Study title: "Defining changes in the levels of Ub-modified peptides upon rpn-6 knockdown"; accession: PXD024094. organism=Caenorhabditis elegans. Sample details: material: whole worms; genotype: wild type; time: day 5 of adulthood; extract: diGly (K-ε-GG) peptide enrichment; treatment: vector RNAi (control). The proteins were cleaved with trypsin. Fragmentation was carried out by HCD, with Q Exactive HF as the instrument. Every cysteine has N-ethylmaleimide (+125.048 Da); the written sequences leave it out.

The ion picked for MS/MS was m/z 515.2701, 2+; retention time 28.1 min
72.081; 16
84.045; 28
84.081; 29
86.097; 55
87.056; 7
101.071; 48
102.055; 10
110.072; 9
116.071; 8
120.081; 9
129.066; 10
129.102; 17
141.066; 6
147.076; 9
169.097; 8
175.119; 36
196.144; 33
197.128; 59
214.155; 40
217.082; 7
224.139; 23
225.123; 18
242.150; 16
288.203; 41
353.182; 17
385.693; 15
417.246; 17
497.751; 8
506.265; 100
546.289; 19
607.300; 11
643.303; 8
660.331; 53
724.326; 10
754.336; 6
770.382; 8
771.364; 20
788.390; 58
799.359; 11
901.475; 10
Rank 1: QLQNEEIR
Est. probability: 99%
Not ruled out: none close
Modified residues: none; Molecular formula: C42H72N14O16; Theoretical neutral mass: 1028.5251 Da; Bonds covered: 7 of 7; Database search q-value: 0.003; Peptide ends: one end was not made by the enzyme; Residues the ladder does not order: none
Labelled peaks: 84.045 (imm(E-H2O)); 86.097 (imm(L/I)); 87.056 (imm(N)); 101.071 (a1); 102.055 (imm(E)); 175.119 (y1); 214.155 (a2); 224.139 (b2-H2O); 225.123 (b2-NH3); 242.150 (b2); 288.203 (y2); 353.182 (b3-NH3); 385.693 (y6-H2O++); 417.246 (y3); 506.265 (precursor-H2O++); 546.289 (y4); 643.303 (y5-NH3); 660.331 (y5); 724.326 (b6-H2O); 770.382 (y6-H2O); 771.364 (y6-NH3); 788.390 (y6); 901.475 (y7)